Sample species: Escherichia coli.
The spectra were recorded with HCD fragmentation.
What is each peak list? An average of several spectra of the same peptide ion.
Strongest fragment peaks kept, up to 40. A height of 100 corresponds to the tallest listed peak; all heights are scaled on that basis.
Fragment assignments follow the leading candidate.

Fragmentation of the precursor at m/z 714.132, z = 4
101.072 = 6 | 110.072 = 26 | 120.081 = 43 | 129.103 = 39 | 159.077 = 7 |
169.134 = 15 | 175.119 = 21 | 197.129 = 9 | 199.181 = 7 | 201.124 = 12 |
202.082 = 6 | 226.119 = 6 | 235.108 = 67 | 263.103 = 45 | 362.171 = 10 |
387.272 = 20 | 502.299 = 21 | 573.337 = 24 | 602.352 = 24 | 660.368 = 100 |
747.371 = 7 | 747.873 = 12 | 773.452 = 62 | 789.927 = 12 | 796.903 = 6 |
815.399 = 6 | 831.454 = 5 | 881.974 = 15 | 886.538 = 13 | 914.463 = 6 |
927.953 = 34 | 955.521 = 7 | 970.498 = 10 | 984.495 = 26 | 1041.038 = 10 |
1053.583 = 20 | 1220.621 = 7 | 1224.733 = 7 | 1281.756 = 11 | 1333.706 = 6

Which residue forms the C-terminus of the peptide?
Arginine (R)

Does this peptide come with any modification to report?
Yes. Modification entry: carbamidomethylation on C13.

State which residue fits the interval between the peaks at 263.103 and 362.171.
Peak-to-peak difference 99.068; matches valine (V), residue mass 99.068.

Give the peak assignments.
- imm(Q), 101.072
- imm(H), 110.072
- imm(F), 120.081
- int SA, 159.077
- int PV-CO, 169.134
- y1+, 175.119
- int PV, 197.129
- int IS, 201.124
- int NS, 202.082
- int PQ, 226.119
- a2+, 235.108
- b2+, 263.103
- b3+, 362.171
- y3+, 387.272
- y4+, 502.299
- y5+, 573.337
- y6+, 660.368
- y7+, 773.452
- y14++, 789.927
- b15++, 815.399
- y23+++, 831.454
- y8+, 886.538
- b17++, 927.953
- y17++, 955.521
- b18++, 984.495
- b19++, 1041.038
- y19++, 1053.583
- y11+, 1224.733
- y12+, 1281.756

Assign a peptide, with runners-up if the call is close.
  DFVNSGKPVFAIC(cam)HGPQLLISADVIR (confidence 99%)

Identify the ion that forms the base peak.
The m/z 660.368 peak is y6+, meaning the last 6 residues (SADVIR), charge 1+.

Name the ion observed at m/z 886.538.
The peak at m/z 886.538 belongs to y8+, i.e. the last 8 residues (LISADVIR), charge 1+.

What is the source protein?
Protein/nucleic acid deglycase 2 (yhbO, P45470), residues 92 to 117.